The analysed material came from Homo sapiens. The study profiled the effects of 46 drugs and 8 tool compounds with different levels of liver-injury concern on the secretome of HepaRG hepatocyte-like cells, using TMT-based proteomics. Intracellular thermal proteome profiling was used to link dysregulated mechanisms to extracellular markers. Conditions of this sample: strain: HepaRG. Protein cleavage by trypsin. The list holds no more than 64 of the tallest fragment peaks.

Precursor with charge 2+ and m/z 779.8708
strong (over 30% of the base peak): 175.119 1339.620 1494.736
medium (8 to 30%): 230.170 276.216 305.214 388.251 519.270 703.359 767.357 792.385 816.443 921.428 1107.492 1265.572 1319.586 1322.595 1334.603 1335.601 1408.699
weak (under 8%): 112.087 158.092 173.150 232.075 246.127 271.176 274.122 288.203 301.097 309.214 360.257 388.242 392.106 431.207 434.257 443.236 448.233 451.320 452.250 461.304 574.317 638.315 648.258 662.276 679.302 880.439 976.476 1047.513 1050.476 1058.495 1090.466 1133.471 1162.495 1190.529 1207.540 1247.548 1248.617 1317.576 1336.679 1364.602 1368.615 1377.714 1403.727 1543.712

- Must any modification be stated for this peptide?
  Yes. Modification list: a TMTpro tag on the N-terminus, oxidation on M1, carbamidomethylation on C6 and carbamidomethylation on C8.

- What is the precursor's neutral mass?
  It comes to 1557.727 Da, via (m/z − 1.00728) × 2.

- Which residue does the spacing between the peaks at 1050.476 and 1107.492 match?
  Difference 57.016, in line with glycine (G) (residue mass 57.021).

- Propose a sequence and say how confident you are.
  [+304.2071]-M[+15.9949]GEEIC[+57.0215]AC[+57.0215]IR
Probability correct: 0.99

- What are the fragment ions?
  immonium R-NH3 (112.087), y1-NH3 (158.092), y1 (175.119), y2-NH3 (271.176), y2 (288.203), intact tag (305.214), internal-C[+57.0215]AC[+57.0215] (392.106), y3-NH3 (431.207), y3 (448.233), b1 (452.250), y4 (519.270), b3-CH4SO (574.317), b3 (638.315), y5-NH3 (662.276), y5 (679.302), b4-CH4SO (703.359), b4 (767.357), y6 (792.385), b5-CH4SO (816.443), b5 (880.439), y7 (921.428), b6-CH4SO (976.476), b7-CH4SO (1047.513), y8 (1050.476), y9-NH3 (1090.466), y9 (1107.492), b8-CH4SO (1207.540)

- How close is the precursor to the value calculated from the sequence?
  Theory gives m/z 779.8710; the error is then -0.2 ppm.

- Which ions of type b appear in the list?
  b1, b3, b4 and b5.

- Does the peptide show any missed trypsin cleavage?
  There are none.